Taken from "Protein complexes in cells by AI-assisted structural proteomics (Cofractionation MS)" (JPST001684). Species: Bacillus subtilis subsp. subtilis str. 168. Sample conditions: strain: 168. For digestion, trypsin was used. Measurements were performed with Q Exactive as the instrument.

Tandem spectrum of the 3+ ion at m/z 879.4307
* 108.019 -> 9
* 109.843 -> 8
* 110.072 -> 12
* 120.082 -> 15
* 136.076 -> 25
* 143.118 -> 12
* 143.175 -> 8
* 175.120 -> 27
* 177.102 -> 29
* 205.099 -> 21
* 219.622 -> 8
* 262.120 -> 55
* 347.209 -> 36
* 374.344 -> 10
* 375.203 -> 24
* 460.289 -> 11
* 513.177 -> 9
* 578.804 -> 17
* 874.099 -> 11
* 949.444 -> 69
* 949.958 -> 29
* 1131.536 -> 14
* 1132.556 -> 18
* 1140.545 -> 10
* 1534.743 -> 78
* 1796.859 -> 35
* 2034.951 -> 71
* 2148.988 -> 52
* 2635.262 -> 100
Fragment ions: 175.120 y(1)+, 578.804 y(11)++, 1534.743 y(14)+, 1796.859 y(16)+, 949.444 y(17)++, 2034.951 y(18)+, 2148.988 y(19)+, 1131.536 y(20)++, 205.099 b(2)+, 262.120 b(3)+, 375.203 b(4)+, 177.102 a(2)+, 347.209 a(4)+, 110.072 H immonium, 120.082 F immonium, 136.076 Y immonium
What it could be:
  GFGILNHTFDSYQPMQAGQVGGRR | 90%
Molecular formula: C115H174N36O34S
Calculated monoisotopic mass: 2635.2714 Da
Explained intensity: 70%
Backbone bonds with an ion: 10 of 23
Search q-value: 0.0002
Protein match: Large ribosomal subunit assembly factor BipA (bipA, O07631)
Residues: 463-486
Taxon: Bacillus subtilis
Neutral mass: 2635.270 Da
Order not shown by the fragments: G1-F2, F9-D10, S11-Q13, P14-R23